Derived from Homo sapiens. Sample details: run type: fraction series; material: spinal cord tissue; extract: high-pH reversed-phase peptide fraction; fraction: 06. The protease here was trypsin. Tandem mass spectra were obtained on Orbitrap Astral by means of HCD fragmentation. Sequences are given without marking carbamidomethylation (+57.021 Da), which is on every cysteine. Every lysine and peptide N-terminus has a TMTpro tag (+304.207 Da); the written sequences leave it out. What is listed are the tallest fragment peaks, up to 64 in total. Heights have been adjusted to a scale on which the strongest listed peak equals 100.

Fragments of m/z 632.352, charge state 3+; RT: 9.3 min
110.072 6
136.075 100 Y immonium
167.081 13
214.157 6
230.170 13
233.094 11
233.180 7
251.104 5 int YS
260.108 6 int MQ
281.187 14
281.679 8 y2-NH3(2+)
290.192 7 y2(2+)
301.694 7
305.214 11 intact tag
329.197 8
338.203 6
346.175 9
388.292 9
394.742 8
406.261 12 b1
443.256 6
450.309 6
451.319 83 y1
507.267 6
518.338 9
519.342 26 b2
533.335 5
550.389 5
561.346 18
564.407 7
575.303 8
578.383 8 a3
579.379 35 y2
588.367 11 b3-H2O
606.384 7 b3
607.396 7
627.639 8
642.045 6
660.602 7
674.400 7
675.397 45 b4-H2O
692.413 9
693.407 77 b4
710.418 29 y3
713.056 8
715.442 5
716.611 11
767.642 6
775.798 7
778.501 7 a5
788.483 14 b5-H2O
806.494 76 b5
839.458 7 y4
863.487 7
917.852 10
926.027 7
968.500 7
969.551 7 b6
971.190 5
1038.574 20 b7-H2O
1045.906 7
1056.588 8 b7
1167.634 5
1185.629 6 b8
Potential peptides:
- TLSSLYSEMQK	99%
Modifications: only the fixed ones
Matched intensity: 66%
Backbone bonds with an ion: 10 of 10
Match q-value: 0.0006
Protein's organism: Homo sapiens
Precursor neutral mass: 1894.034 Da
Residues the ladder does not order: none